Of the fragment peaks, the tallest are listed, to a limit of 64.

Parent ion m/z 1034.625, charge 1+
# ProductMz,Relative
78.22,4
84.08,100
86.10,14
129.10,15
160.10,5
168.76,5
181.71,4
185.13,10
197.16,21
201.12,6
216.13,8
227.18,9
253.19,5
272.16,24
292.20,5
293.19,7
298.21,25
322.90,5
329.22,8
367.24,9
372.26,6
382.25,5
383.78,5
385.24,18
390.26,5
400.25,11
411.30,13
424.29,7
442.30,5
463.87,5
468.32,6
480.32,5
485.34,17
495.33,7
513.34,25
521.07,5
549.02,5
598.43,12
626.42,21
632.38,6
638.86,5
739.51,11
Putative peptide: KSLALLLNY
ID confidence: 0.99
Modified residues: none; Monoisotopic mass: 1033.6172 Da; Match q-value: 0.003; Source protein: Mortality factor 4-like protein 1 (MORF4L1, Q9UBU8); Residues: 321-329; Protein's organism: Homo sapiens; Observed mass: 1033.618 Da; Order taken from the database: K1-S2, N8-Y9
Annotated peaks:
ion	m/z
immonium K-NH3	84.08
immonium L/I	86.10
b2	216.13
internal-SLA	272.16
internal-LAL	298.21
b3	329.22
a4	372.26
b4-H2O	382.25
internal-SLAL	385.24
b4	400.25
internal-LALL	411.30
a5	485.34
b5-H2O	495.33
b5	513.34
a6	598.43
b6	626.42
b7	739.51

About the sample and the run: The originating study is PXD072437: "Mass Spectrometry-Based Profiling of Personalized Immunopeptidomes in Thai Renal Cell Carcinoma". The sample was sourced from Homo sapiens. Experimental condition: material: kidney tumour tissue; clinical group: renal cell carcinoma; extract: HLA class I immunopeptides (W6/32 immunoprecipitation); fraction: 7. Keep in mind that nobody digested this sample with a protease before measuring it. MS used: Q Exactive HF.